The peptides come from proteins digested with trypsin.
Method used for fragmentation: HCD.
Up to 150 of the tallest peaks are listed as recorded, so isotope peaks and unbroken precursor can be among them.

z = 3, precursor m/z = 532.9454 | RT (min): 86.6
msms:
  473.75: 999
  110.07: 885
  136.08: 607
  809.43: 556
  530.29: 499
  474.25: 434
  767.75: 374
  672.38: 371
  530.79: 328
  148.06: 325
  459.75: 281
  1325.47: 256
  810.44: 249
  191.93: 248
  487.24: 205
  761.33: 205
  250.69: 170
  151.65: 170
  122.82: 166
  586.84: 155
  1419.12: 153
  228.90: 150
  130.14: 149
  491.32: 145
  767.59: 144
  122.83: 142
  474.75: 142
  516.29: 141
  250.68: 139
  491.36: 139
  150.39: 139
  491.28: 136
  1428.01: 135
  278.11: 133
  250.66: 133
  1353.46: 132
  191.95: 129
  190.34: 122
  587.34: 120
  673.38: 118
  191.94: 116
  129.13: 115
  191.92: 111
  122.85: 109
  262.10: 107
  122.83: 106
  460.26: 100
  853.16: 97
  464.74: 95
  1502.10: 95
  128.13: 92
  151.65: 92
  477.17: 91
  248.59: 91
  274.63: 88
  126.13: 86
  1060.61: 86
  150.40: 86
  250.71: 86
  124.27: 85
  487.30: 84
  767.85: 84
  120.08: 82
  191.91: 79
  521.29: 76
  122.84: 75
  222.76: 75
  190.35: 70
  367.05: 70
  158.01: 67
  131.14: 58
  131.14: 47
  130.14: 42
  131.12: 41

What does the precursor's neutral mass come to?
1595.814 Da; that is (m/z − 1.00728) times 3.

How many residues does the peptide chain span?
Residues: 11.

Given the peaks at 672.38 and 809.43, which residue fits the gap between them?
Peak-to-peak difference 137.05; matches histidine (H), residue mass 137.06.

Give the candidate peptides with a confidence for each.
[TMT6plex]-VLDDHHLIYNE
Probability correct: 0.99

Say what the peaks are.
473.75  b6²⁺
110.07  imm H
136.08  imm Y
809.43  b5
530.29  b7²⁺
474.25  b6²⁺ iso1
672.38  b4
530.79  b7²⁺ iso1
148.06  y1
810.44  b5 iso1
586.84  b8²⁺
130.14  tag reporter
474.75  b6²⁺ iso2
278.11  internal-YN
587.34  b8²⁺ iso1
673.38  b4 iso1
129.13  tag reporter
262.10  y2
464.74  b6-H2O²⁺
128.13  tag reporter
126.13  tag reporter
521.29  b7-H2O²⁺
131.14  tag reporter
131.14  tag reporter
130.14  tag reporter

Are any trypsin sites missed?
Missed cleavages: none.

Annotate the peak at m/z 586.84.
It is b8²⁺ at m/z 586.84: the first 8 residues (VLDDHHLI), charge 2+.

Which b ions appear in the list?
b4, b5, b6, b7 and b8.